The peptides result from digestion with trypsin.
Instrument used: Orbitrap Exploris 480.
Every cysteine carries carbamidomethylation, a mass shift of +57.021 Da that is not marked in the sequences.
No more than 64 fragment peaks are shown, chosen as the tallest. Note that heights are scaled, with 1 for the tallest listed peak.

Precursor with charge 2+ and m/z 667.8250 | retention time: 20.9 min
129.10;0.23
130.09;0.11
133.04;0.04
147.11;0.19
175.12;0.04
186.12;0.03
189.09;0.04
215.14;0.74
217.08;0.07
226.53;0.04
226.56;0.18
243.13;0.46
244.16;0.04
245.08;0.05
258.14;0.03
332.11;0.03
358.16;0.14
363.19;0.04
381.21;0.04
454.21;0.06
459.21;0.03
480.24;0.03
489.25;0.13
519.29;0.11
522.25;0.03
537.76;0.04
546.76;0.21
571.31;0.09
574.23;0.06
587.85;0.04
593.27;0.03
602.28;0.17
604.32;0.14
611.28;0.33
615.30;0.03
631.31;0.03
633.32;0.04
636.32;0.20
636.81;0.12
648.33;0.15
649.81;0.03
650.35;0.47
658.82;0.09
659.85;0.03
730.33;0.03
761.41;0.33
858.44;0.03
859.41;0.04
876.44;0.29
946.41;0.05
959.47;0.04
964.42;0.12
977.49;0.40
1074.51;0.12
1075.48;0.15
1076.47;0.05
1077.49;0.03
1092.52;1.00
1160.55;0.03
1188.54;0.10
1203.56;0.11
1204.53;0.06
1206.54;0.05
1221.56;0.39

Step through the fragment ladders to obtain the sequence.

The neutral mass of the precursor (m/z 667.8250, 2+) is 1333.635 Da.

y ions: C-terminus first, starting mass water plus a proton (19.018):
y1 147.11: +128.09 = K
y3 363.19: +216.08 = a gap that could be D + T, or E + S
y4 519.29: +156.10 = R
y5 648.33: +129.04 = E
y6 761.41: +113.08 = L/I
y7 876.44: +115.03 = D
y8 977.49: +101.05 = T
y9 1092.52: +115.03 = D
y10 1221.56: +129.04 = E
Interval from the last y ion to the full peptide (MH+): 113.08 = L/I

b series from the N-terminal end, starting value H+ (1.007):
b2 243.13: +242.12 = a gap that could be E + L/I, or K + N
b3 358.16: +115.03 = D
b4 459.21: +101.05 = T
b5 574.23: +115.02 = D
b? 1188.54: +614.31 = a gap, not read here
Mass difference, last b ion to MH+ minus H2O: 128.09 = K

That gives LEDTDLER(216.08 Da)K; these steps do not settle the rest. I and L are not distinguished.

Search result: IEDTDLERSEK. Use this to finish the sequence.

Gap 216.08 -> SE (216.075)
Its calculated mass is 1333.636 Da, and the precursor gives 1333.635.

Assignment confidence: 99%
Annotated peaks:
y9	1092.52
a2	215.14
b2	243.13
y8	977.49
y10	1221.56
y6	761.41
y10++	611.28
y7	876.44
y1-H2O	129.10
y9++	546.76
y1	147.11
y10-H2O++	602.28
y5	648.33
y9-NH3	1075.48
b3	358.16
y8++	489.25
y9-H2O	1074.51
y10-H2O	1203.56
y1-NH3	130.09
y4	519.29
b10	1188.54
parent-H2O++	658.82
int. DT	217.08
y10-NH3	1204.53
b5	574.23
int. ED	245.08
y3	363.19
y7-NH3	859.41
y9-H2O++	537.76
int. DT-CO	189.09
y6++	381.21
y8-H2O++	480.24
int. DTD	332.11
b4	459.21
y2-H2O	258.14
y7-H2O	858.44